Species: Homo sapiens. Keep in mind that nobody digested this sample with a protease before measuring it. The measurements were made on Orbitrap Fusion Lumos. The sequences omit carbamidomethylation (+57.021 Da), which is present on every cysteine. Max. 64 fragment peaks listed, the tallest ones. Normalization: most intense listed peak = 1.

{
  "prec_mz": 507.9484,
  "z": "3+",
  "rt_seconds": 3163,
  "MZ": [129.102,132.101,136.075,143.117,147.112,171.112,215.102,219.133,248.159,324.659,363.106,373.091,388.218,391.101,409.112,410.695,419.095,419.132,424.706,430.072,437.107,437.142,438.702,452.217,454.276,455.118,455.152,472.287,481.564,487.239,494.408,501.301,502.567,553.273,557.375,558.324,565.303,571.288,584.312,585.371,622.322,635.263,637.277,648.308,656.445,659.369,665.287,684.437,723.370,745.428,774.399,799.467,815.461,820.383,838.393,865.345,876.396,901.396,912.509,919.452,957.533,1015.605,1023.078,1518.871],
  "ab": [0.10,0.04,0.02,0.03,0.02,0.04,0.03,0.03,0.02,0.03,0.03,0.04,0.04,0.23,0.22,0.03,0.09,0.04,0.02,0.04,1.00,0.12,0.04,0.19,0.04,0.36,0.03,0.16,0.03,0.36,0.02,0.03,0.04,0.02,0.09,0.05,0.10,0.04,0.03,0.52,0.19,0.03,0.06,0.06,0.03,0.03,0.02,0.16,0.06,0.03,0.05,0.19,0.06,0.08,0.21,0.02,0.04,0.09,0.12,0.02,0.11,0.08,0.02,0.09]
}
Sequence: RTLTIVDTGIGM(+15.99)TK
Estimated confidence: about even, 50%
Lower-ranked matches: RTLTLVDTGIGM(+15.99)TK, about even, 50%
Leucine and isoleucine cannot be told apart here.
Peak annotations for the first candidate:
- y1-18, 129.102
- y1, 147.112
- y2, 248.159
- y4-64, 388.218
- y8-18^2, 410.695
- y4, 452.217
- b4-18, 454.276
- b4, 472.287
- y5-64, 501.301
- a5, 557.375
- y6-64, 558.324
- y5, 565.303
- b5, 585.371
- y6, 622.322
- a6, 656.445
- y7-64, 659.369
- b6, 684.437
- y7, 723.370
- y8-64, 774.399
- b7, 799.467
- y8-18, 820.383
- y8, 838.393
- y9-18, 919.452
- b9, 957.533